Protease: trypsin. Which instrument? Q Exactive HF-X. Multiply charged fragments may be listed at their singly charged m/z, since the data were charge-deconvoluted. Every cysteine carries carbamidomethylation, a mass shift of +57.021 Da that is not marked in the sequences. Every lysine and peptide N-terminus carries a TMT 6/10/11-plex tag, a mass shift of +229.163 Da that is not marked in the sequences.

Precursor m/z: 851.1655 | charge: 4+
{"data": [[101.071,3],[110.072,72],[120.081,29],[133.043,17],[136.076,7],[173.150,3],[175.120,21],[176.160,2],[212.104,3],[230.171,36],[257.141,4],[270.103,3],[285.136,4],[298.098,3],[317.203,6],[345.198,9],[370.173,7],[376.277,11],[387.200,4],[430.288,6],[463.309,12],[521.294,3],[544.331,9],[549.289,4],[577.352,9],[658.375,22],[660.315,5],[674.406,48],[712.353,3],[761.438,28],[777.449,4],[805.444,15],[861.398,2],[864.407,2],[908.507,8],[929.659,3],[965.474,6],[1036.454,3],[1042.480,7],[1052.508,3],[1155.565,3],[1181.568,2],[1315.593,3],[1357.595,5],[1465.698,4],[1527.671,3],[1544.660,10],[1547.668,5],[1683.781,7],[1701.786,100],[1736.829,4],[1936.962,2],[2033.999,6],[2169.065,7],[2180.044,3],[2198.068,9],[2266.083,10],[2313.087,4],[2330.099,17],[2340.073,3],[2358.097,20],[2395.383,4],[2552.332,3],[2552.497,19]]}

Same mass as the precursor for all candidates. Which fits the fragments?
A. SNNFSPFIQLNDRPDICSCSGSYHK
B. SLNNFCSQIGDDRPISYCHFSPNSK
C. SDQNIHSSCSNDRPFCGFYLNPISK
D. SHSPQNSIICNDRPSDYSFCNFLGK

Answer: B (SLNNFCSQIGDDRPISYCHFSPNSK). How many b and y ions match? 3 for A, 17 for B, 3 for C and 2 for D.

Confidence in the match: 0.99
Matched peaks: y1 (376.277), y2 (463.309), y3 (577.352), y4 (674.406), y5 (761.438), y6 (908.507), y14 (1936.962), b1 (317.203), b2 (430.288), b3 (544.331), b4 (658.375), b5 (805.444), b6 (965.474), b7 (1052.508), b11 (1465.698), b13 (1736.829), b16 (2033.999), b17-NH3 (2180.044), b18-NH3 (2340.073), a5 (777.449), PN internal (212.104), HF-CO internal (257.141), CH-CO internal (270.103), HF internal (285.136), CH internal (298.098), Q immonium (101.071), H immonium (110.072), F immonium (120.081), C(cam) immonium (133.043), Y immonium (136.076), whole tag (230.171)